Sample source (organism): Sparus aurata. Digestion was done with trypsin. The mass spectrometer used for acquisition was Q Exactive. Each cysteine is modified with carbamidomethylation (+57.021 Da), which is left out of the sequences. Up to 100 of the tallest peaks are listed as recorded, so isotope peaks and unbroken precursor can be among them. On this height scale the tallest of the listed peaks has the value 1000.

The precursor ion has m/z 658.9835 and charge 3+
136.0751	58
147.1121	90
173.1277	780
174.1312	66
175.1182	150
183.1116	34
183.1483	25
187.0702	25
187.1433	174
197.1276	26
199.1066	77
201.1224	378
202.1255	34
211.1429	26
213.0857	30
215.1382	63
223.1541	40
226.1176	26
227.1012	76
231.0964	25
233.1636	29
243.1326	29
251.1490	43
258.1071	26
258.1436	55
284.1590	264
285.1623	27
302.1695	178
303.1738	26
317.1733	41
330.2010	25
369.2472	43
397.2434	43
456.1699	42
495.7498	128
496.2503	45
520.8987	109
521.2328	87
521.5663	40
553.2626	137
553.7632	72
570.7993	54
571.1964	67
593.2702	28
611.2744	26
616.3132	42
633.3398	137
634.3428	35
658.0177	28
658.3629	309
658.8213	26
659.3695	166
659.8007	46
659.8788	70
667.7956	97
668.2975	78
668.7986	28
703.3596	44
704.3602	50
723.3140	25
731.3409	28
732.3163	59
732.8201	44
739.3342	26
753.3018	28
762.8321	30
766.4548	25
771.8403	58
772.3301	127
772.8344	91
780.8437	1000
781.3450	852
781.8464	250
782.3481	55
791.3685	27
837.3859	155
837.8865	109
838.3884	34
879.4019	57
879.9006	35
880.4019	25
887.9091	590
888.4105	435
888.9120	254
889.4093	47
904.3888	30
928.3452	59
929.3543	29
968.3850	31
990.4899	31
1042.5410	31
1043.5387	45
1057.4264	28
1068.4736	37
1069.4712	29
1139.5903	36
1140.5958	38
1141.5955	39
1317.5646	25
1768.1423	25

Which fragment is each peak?
- y1, 175.1182
- y5, 633.3398
- y5++, 317.1733
- y8, 990.4899
- y8++, 495.7498
- y9++, 553.2626
- y11++, 667.7956
- y12++, 732.3163
- y13++, 780.8437
- y14++, 837.3859
- y15++, 887.9091
- b2, 201.1224
- b3, 302.1695
- y5-NH3, 616.3132
- y6-NH3, 731.3409
- y11-NH3, 1317.5646
- y12-H2O++, 723.3140
- y13-H2O++, 771.8403
- y13-NH3++, 772.3301
- y15-NH3++, 879.4019
- b2-H2O, 183.1116
- b3-H2O, 284.1590
- b4-H2O, 397.2434
- a2, 173.1277
- int LP-CO, 183.1483
- int TL-CO, 187.1433
- int TL-H2O, 197.1276
- int PE-CO, 199.1066
- int LP, 211.1429
- int TL, 215.1382
- int PE, 227.1012
- int EL, 243.1326
- int PEND, 456.1699
- int PENDD, 571.1964
- a2 isotope, 174.1312
- b2 isotope, 202.1255
- b3-H2O isotope, 285.1623
- b3 isotope, 303.1738
- y8++ isotope, 496.2503
- y9++ isotope, 553.7632
- y5 isotope, 634.3428
- y11++ isotope, 668.2975
- y11++ 2nd isotope, 668.7986
- y12++ isotope, 732.8201
- y13-NH3++ isotope, 772.8344
- y13++ isotope, 781.3450
- y13++ 2nd isotope, 781.8464
- y13++ 3rd isotope, 782.3481
- y14++ isotope, 837.8865
- y14++ 2nd isotope, 838.3884
- y15-NH3++ isotope, 879.9006
- y15-NH3++ 2nd isotope, 880.4019
- y15++ isotope, 888.4105
- y15++ 2nd isotope, 888.9120
- y15++ 3rd isotope, 889.4093

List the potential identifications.
- TVTLPENDDELDSTNRR	99%
Probably mixed in: KPDLSYKPPLEPETTQK, 3+, precursor 657.69. Ions: y1 147.1121, y6 703.3596, b6 704.3602, y9 1042.5410, y10 1139.5903